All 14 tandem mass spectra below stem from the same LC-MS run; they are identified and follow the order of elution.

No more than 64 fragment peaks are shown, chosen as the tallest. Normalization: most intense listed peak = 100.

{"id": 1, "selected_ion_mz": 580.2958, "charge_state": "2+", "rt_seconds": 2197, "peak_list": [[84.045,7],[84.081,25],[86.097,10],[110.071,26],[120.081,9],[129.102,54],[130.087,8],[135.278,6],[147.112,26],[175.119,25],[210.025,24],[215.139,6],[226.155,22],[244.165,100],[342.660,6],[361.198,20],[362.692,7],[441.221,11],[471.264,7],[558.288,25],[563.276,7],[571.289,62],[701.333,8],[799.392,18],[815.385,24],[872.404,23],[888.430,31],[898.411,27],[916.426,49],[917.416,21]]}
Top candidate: FGRPNENTPK [99%]
Formula: C50H78N16O16
Backbone bonds with an ion: 5 of 9
Peaks accounted for: 244.165 [y2+], 571.289 [precursor-H2O++], 129.102 [y1-H2O+], 916.426 [b8+], 888.430 [a8+], 898.411 [b8-H2O+], 147.112 [y1+], 84.081 [imm K-NH3], 815.385 [b7+], 226.155 [y2-H2O+], 361.198 [b3+], 799.392 [y7+], 441.221 [b4-NH3+], 120.081 [imm F], 701.333 [b6+], 130.087 [y1-NH3+], 84.045 [imm E-H2O], 342.660 [b6-NH3++]

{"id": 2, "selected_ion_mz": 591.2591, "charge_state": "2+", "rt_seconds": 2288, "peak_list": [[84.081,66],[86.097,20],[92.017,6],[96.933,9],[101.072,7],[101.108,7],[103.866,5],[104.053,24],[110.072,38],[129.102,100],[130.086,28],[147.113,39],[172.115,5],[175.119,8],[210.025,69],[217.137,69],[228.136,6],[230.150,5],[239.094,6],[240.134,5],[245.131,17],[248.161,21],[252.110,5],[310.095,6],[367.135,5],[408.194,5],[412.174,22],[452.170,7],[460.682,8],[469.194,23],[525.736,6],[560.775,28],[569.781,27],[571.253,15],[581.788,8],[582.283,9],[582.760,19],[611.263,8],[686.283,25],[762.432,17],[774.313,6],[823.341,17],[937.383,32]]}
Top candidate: MLNHDYC[+57.0215]TK [99%]
Formula: C49H76N14O16S2
Backbone bonds with an ion: 8 of 8
Peaks accounted for: 129.102 [y1-H2O+], 217.137 [a2+], 84.081 [imm K-NH3], 147.113 [y1+], 110.072 [imm H], 937.383 [y7+], 130.086 [y1-NH3+], 686.283 [y5+], 104.053 [imm M], 469.194 [y7++], 412.174 [y6++], 248.161 [y2+], 86.097 [imm L/I], 245.131 [b2+], 823.341 [y6+], 571.253 [y4+], 460.682 [y7-NH3++], 611.263 [b5+], 101.108 [imm K], 525.736 [y8++], 774.313 [b6+], 228.136 [LN internal], 408.194 [y3+], 367.135 [NHD internal], 230.150 [y2-H2O+], 252.110 [NH internal]

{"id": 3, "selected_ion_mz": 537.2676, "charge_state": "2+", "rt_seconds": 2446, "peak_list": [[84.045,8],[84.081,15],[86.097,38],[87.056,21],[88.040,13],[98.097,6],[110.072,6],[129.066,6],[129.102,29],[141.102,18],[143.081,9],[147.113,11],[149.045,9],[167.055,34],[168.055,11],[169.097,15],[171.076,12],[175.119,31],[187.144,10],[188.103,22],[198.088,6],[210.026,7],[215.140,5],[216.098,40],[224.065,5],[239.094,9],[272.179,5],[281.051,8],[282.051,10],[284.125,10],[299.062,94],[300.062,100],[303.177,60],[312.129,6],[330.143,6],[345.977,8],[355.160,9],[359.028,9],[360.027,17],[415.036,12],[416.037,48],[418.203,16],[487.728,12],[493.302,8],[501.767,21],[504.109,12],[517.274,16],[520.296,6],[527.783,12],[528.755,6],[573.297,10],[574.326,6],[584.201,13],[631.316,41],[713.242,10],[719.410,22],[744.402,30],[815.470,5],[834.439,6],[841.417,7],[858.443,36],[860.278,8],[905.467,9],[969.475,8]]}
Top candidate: NTNLNVDQR [90%]
Formula: C42H72N16O17
Backbone bonds with an ion: 7 of 8
Peaks accounted for: 303.177 [y2+], 631.316 [y5+], 216.098 [b2+], 86.097 [imm L/I], 858.443 [y7+], 175.119 [y1+], 744.402 [y6+], 188.103 [a2+], 87.056 [a1+], 418.203 [y3+], 517.274 [y4+], 88.040 [imm D], 84.045 [imm Q-NH3], 841.417 [y7-NH3+], 528.755 [precursor-NH3++], 330.143 [b3+], 198.088 [b2-H2O+], 312.129 [b3-H2O+]
Likely interfering peptide: APADPEAFKK, charge 2, m/z 537.29; its peaks: 147.113 [y1+], 169.097 [b2+], 355.160 [b4+], 719.410 [y6+], 834.439 [y7+], 905.467 [y8+]

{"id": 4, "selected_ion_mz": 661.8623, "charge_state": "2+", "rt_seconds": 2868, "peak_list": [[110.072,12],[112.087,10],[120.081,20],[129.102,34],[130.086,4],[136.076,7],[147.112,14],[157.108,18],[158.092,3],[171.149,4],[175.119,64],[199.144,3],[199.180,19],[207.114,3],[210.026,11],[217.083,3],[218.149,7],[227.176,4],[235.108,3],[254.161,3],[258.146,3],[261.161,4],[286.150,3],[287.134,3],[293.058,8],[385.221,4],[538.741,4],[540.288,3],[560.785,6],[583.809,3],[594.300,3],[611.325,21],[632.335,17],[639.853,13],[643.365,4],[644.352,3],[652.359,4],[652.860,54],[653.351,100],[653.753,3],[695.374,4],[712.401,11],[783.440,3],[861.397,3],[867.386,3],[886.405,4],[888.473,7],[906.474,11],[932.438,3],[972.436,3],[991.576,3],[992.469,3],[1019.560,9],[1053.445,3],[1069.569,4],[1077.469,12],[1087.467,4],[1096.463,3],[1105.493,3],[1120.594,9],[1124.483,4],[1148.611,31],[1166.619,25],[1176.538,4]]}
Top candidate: RPGTQAPPTLER [99%]
Formula: C56H95N19O18
Backbone bonds with an ion: 7 of 11
Peaks accounted for: 653.351 [precursor-NH3++], 175.119 [y1+], 652.860 [precursor-H2O++], 1148.611 [b11+], 1166.619 [y11+], 611.325 [b6+], 157.108 [y1-H2O+], 712.401 [y6+], 906.474 [b9+], 112.087 [imm R-NH3], 1019.560 [b10+], 888.473 [b9-H2O+], 695.374 [y6-NH3+], 1069.569 [y10+], 286.150 [y2-H2O+], 287.134 [y2-NH3+], 540.288 [b5+], 783.440 [y7+], 583.809 [y11++], 254.161 [b2+], 158.092 [y1-NH3+], 594.300 [b6-NH3+]

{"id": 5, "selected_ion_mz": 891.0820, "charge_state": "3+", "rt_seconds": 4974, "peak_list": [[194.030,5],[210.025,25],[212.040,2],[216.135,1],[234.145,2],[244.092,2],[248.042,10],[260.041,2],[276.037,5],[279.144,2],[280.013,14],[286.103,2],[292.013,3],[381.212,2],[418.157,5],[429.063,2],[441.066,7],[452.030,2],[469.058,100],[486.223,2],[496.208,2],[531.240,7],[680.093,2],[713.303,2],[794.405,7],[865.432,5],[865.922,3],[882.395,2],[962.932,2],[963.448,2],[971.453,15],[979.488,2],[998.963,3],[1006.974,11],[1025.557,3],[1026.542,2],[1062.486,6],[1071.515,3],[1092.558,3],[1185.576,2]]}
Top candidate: SSENLQAPDNANNSHLNAPSSAAFSK [90%]
Formula: C110H171N35O43
Backbone bonds with an ion: 10 of 25
Peaks accounted for: 971.453 [y19++], 1006.974 [y20++], 794.405 [y8+], 531.240 [b5+], 1062.486 [y21-NH3++], 418.157 [b4+], 865.432 [y9+], 1092.558 [y11+], 979.488 [y10+], 381.212 [y3+], 286.103 [b3-H2O+], 234.145 [y2+], 713.303 [b7-NH3+], 216.135 [y2-H2O+]

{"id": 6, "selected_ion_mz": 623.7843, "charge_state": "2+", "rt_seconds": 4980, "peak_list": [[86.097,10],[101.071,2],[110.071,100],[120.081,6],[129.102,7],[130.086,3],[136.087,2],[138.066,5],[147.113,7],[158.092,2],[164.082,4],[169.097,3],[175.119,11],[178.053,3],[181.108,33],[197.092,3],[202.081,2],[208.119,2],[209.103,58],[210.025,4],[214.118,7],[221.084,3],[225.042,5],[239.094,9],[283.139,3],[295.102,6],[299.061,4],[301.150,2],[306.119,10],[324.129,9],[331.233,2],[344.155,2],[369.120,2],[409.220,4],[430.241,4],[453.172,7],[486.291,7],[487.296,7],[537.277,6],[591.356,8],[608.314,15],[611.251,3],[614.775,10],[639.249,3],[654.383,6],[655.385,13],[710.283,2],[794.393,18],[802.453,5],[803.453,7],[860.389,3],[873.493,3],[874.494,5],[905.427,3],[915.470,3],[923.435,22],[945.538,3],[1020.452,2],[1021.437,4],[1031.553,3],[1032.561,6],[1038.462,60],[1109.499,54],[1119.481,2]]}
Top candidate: HADEWAQSFR [99%]
Formula: C55H75N17O17
Backbone bonds with an ion: 8 of 9
Peaks accounted for: 110.071 [imm H], 1038.462 [y8+], 209.103 [b2+], 1109.499 [y9+], 181.108 [a2+], 923.435 [y7+], 794.393 [y6+], 608.314 [y5+], 175.119 [y1+], 306.119 [b3-H2O+], 614.775 [precursor-H2O++], 324.129 [b3+], 453.172 [b4+], 120.081 [imm F], 537.277 [y4+], 409.220 [y3+], 1021.437 [y8-NH3+], 639.249 [b5+], 905.427 [y7-H2O+], 710.283 [b6+], 1020.452 [y8-H2O+], 101.071 [imm Q], 158.092 [y1-NH3+]

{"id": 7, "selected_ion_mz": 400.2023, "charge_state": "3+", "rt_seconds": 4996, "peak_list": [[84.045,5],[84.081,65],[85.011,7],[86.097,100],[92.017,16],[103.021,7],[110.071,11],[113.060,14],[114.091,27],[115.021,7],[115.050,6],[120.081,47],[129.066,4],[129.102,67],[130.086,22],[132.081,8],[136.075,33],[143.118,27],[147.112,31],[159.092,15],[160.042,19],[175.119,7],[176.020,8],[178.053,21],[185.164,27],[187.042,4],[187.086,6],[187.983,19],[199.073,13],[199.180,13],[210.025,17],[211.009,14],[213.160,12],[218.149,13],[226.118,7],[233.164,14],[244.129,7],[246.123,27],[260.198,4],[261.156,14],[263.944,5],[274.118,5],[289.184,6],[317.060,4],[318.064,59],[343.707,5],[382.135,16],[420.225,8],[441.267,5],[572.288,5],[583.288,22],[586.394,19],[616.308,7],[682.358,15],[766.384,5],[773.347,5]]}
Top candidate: SWDKVYMAAK [99%]
Formula: C55H83N13O15S
Backbone bonds with an ion: 7 of 9
Peaks accounted for: 129.102 [y1-H2O+], 84.081 [imm K-NH3], 136.075 [imm Y], 147.112 [y1+], 246.123 [a2+], 130.086 [y1-NH3+], 583.288 [y5+], 682.358 [y6+], 159.092 [imm W], 218.149 [y2+], 420.225 [y4+], 616.308 [b5+], 289.184 [y3+], 274.118 [b2+]

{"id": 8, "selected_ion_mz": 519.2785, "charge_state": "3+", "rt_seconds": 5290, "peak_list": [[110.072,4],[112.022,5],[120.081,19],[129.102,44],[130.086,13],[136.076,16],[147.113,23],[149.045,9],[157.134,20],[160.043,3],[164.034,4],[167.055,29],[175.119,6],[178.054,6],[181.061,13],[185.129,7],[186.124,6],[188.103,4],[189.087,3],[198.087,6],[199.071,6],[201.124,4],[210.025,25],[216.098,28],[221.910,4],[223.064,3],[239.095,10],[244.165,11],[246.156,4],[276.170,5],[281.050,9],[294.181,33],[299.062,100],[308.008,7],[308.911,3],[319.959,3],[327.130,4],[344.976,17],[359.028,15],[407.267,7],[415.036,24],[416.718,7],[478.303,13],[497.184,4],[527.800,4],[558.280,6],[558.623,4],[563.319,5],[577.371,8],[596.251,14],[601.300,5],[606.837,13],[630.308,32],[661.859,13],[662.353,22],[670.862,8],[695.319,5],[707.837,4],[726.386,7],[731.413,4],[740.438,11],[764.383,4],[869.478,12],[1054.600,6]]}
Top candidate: SQQSAGKEYVAIFK [90%]
Formula: C70H110N18O22
Backbone bonds with an ion: 11 of 13
Peaks accounted for: 129.102 [y1-H2O+], 294.181 [y2+], 216.098 [b2+], 147.113 [y1+], 662.353 [y12-NH3++], 120.081 [imm F], 136.076 [imm Y], 478.303 [y4+], 661.859 [y12-H2O++], 130.086 [y1-NH3+], 606.837 [y11++], 869.478 [y7+], 740.438 [y6+], 577.371 [y5+], 670.862 [y12++], 407.267 [y3+], 726.386 [y13-NH3++], 199.071 [b2-NH3+], 198.087 [b2-H2O+], 1054.600 [y9+], 276.170 [y2-H2O+], 563.319 [y10++], 327.130 [b3-NH3+], 188.103 [a2+], 527.800 [y9++]

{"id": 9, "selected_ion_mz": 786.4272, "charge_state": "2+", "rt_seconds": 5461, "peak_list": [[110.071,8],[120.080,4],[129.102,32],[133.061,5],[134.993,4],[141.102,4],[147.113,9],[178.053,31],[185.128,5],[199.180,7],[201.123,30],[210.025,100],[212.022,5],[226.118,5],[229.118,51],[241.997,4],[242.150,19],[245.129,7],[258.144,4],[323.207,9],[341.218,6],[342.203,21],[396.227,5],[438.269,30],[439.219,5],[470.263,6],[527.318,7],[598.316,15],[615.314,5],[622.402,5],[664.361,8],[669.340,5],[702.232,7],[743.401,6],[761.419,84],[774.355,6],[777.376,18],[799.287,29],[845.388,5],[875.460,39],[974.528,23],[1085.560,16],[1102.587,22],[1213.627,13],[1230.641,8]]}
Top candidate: DLLQQVNPPKYEK [99%]
Formula: C71H114N18O22
Backbone bonds with an ion: 9 of 12
Peaks accounted for: 761.419 [y6+], 229.118 [b2+], 875.460 [y7+], 129.102 [y1-H2O+], 201.123 [a2+], 974.528 [y8+], 1102.587 [y9+], 342.203 [b3+], 242.150 [LQ internal], 1085.560 [y9-NH3+], 598.316 [b5+], 1213.627 [y10-NH3+], 323.207 [PPK internal], 147.113 [y1+], 1230.641 [y10+], 664.361 [y5+], 470.263 [b4+], 743.401 [y6-H2O+], 615.314 [PPKYE internal], 439.219 [y3+], 258.144 [y2-H2O+]

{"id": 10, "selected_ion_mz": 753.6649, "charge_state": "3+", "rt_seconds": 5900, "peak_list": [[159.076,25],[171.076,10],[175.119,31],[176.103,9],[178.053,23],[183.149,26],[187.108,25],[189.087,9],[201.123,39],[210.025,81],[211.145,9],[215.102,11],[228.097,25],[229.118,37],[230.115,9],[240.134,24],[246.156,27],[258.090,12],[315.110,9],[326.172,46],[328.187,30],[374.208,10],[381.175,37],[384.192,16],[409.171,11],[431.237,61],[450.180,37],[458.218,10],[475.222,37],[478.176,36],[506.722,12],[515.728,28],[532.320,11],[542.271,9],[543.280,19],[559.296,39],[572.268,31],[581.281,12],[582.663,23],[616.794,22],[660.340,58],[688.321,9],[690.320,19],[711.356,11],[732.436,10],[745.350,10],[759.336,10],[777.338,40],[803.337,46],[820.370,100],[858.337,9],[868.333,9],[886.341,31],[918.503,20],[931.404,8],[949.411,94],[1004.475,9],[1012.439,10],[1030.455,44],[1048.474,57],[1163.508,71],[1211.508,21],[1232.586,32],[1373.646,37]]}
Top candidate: STGYPC[+57.0215]GYPIDVEC[+57.0215]TQGQAR [99%]
Formula: C94H143N27O34S2
Backbone bonds with an ion: 12 of 19
Peaks accounted for: 820.370 [y7+], 949.411 [y8+], 1163.508 [y10+], 431.237 [y4+], 660.340 [y6+], 1048.474 [y9+], 326.172 [PID internal], 803.337 [y7-NH3+], 201.123 [ID-CO internal], 559.296 [y5+], 229.118 [ID internal], 381.175 [a4+], 1373.646 [y12+], 478.176 [GYPC[+57.0215] internal], 175.119 [y1+], 886.341 [b8+], 328.187 [IDV internal], 246.156 [y2+], 183.149 [PI-CO internal], 228.097 [b3-H2O+], 159.076 [TG internal], 187.108 [DV-CO internal], 1211.508 [b11+], 258.090 [PC[+57.0215] internal], 215.102 [DV internal], 409.171 [b4+], 374.208 [YPI internal], 171.076 [b2-H2O+], 868.333 [b8-H2O+], 189.087 [b2+], 858.337 [a8+], 230.115 [TQ internal], 542.271 [y5-NH3+], 315.110 [PC[+57.0215]G internal], 211.145 [PI internal], 931.404 [y8-H2O+]

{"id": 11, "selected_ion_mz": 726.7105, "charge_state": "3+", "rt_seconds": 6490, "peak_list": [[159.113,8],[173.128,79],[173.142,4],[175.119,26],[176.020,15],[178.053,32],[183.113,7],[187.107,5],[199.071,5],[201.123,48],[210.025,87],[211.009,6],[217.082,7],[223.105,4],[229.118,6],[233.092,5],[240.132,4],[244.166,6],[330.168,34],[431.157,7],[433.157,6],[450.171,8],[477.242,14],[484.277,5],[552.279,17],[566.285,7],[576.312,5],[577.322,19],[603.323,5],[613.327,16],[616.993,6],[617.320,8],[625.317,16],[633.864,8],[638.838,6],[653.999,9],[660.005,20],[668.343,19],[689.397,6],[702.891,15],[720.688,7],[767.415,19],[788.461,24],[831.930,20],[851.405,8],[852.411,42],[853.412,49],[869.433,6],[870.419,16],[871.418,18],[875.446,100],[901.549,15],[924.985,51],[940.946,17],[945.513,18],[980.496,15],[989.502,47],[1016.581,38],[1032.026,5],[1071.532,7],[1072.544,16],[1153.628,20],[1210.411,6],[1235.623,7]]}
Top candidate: SLEVSEEKANQRVEEFKR [99%]
Formula: C92H152N28O33
Backbone bonds with an ion: 9 of 17
Peaks accounted for: 875.446 [y14++], 173.128 [a2+], 924.985 [y15++], 201.123 [b2+], 989.502 [y16++], 330.168 [b3+], 175.119 [y1+], 660.005 [y16+++], 831.930 [y13++], 767.415 [y12++], 980.496 [y16-H2O++], 702.891 [y11++], 217.082 [SE internal], 183.113 [b2-H2O+], 616.993 [y15+++], 638.838 [y10++], 229.118 [EV internal], 199.071 [SE-H2O internal], 603.323 [y9++]
Likely interfering peptide: SVIHDIVLVGGSTR, charge 2, m/z 726.91; its peaks: 187.107 [b2+], 477.242 [y5+], 552.279 [b5+], 576.312 [y6+], 689.397 [y7+], 788.461 [y8+], 901.549 [y9+], 1153.628 [y11+]

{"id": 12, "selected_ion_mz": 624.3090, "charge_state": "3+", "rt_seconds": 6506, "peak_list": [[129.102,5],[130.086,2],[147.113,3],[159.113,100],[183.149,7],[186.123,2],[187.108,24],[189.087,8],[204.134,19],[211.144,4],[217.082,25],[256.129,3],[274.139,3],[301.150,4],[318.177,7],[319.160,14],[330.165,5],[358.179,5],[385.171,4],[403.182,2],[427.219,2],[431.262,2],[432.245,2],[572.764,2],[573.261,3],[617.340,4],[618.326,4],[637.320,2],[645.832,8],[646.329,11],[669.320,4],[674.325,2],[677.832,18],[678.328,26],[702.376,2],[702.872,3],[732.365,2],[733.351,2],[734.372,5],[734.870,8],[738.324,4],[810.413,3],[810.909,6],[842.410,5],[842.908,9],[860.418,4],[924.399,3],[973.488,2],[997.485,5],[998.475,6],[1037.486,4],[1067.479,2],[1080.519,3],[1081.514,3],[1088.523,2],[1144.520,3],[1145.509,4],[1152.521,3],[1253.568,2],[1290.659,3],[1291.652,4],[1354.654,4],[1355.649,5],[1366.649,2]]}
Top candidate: SVSELPIM[+15.9949]HQDWLNGK picked at isotope +1 [90%]
Formula: C82H128N22O26S
Backbone bonds with an ion: 13 of 15
Peaks accounted for: 159.113 [a2+], 678.328 [y11++ iso1], 217.082 [SE internal], 187.108 [b2+], 204.134 [y2+], 677.832 [y11++], 646.329 [y11-CH4SO++ iso1], 842.908 [y14++ iso1], 645.832 [y11-CH4SO++], 189.087 [SE-CO internal], 734.870 [y12++ iso1], 318.177 [y3+], 183.149 [LP-CO internal], 810.909 [y14-CH4SO++ iso1], 734.372 [y12++], 129.102 [y1-H2O+], 1355.649 [y11+ iso1], 330.165 [SEL internal], 997.485 [y8+], 358.179 [PIM[+15.9949] internal], 842.410 [y14++], 301.150 [y3-NH3+], 211.144 [LP internal], 617.340 [y5+], 1291.652 [y11-CH4SO+ iso1], 669.320 [y11-NH3++], 385.171 [b4-H2O+], 860.418 [y7+], 738.324 [PIM[+15.9949]HQD internal], 1354.654 [y11+], 256.129 [b3-H2O+], 702.872 [y12-CH4SO++ iso1], 147.113 [y1+], 1081.514 [y9-CH4SO+ iso1], 274.139 [b3+], 810.413 [y14-CH4SO++], 1144.520 [y9+], 1080.519 [y9-CH4SO+], 1290.659 [y11-CH4SO+], 573.261 [y9++ iso1], 186.123 [y2-H2O+], 732.365 [y6+], 431.262 [y4+], 427.219 [SELP internal], 403.182 [b4+], 702.376 [y12-CH4SO++], 130.086 [y1-NH3+], 572.764 [y9++]

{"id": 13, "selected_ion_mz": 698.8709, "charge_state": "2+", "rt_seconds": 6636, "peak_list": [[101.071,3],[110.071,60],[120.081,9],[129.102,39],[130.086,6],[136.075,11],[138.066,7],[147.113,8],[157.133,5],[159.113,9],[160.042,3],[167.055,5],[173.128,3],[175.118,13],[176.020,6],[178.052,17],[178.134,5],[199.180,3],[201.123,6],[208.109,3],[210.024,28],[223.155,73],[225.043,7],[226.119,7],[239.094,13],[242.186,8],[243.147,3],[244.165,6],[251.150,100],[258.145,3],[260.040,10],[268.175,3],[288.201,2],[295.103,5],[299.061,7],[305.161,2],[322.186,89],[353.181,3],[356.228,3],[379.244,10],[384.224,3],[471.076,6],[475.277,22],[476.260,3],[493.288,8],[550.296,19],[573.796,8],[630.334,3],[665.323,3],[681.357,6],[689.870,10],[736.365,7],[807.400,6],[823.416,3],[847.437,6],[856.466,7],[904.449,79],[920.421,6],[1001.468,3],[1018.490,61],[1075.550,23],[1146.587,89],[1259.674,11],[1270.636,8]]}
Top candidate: HLKNPAADLDFR [99%]
Formula: C62H97N19O18
Backbone bonds with an ion: 10 of 11
Peaks accounted for: 251.150 [b2+], 322.186 [y2+], 1146.587 [y10+], 904.449 [y8+], 223.155 [a2+], 1018.490 [y9+], 110.071 [imm H], 1075.550 [b10+], 475.277 [b4-H2O+], 550.296 [y4+], 175.118 [y1+], 1259.674 [y11+], 689.870 [precursor-H2O++], 379.244 [b3+], 120.081 [imm F], 493.288 [b4+], 242.186 [LK internal], 573.796 [y10++], 736.365 [y6+], 847.437 [b8+], 807.400 [y7+], 1001.468 [y9-NH3+], 356.228 [LKN internal], 476.260 [b4-NH3+], 630.334 [y11++], 665.323 [y5+], 305.161 [y2-NH3+]

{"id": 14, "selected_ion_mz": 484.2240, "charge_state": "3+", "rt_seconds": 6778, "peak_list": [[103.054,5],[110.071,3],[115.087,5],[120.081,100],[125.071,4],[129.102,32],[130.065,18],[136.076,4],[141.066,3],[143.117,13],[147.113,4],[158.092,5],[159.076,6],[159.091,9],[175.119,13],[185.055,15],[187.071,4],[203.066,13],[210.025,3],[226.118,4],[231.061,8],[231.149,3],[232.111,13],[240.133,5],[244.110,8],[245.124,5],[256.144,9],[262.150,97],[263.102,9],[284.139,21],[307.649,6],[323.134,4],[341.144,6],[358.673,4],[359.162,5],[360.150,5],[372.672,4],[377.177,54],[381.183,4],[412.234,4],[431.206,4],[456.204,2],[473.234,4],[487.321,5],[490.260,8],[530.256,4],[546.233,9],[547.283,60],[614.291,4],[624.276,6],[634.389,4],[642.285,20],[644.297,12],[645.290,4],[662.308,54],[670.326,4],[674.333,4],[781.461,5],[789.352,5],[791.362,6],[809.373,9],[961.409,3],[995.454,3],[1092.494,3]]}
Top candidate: DDKPWFDGLDSR [99%]
Formula: C64H91N17O22
Backbone bonds with an ion: 9 of 11
Peaks accounted for: 120.081 [imm F], 262.150 [y2+], 547.283 [y5+], 377.177 [y3+], 662.308 [y6+], 284.139 [PW internal], 642.285 [b5+], 175.119 [y1+], 203.066 [a2+], 644.297 [y6-H2O+], 263.102 [FD internal], 546.233 [PWFD internal], 159.091 [imm W], 256.144 [PW-CO internal], 809.373 [y7+], 490.260 [y4+], 231.061 [b2+], 341.144 [b3-H2O+], 624.276 [b5-H2O+], 791.362 [y7-H2O+], 245.124 [y2-NH3+], 789.352 [b6+], 158.092 [y1-NH3+], 360.150 [y3-NH3+], 412.234 [KPW internal], 530.256 [y5-NH3+], 473.234 [y4-NH3+], 431.206 [PWF internal], 614.291 [a5+], 995.454 [y8+], 961.409 [b8+], 456.204 [b4+]

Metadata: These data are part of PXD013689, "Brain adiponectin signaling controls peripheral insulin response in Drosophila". Sample: Drosophila melanogaster. The sample: material: whole larvae lysate; extract: anti-Myc immunoprecipitation. Cleavage enzyme: trypsin. Instrument: Q Exactive.